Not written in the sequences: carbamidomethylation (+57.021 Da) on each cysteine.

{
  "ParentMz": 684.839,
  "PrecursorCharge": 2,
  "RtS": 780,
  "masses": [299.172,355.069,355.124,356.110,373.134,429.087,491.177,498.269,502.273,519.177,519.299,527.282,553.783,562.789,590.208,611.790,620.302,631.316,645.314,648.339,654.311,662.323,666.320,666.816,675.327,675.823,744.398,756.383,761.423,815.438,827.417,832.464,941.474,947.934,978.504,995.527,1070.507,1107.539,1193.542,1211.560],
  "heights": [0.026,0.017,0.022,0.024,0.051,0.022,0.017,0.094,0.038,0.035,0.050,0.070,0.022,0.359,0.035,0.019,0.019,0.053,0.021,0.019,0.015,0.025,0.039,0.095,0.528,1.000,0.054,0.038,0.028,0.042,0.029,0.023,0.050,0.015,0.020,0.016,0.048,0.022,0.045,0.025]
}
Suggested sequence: ANLENATQPDAPK
Match confidence: 0.55
Runners-up: other (prob. 0.45)
Marked peaks:
mz,ion
527.282,y5
756.383,y7 +TQ
827.417,y8 +A
941.474,y9 +N
1070.507,y10 +E
299.172,b3 +ANL
675.823,p-H2O++

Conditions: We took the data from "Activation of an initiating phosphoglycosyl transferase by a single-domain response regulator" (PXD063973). Sample origin: Myxococcus xanthus DK 1622. The sample: strain: DK1622 background; material: cells. Protease used: trypsin. Spectra from Orbitrap Exploris 480, fragmentation method HCD.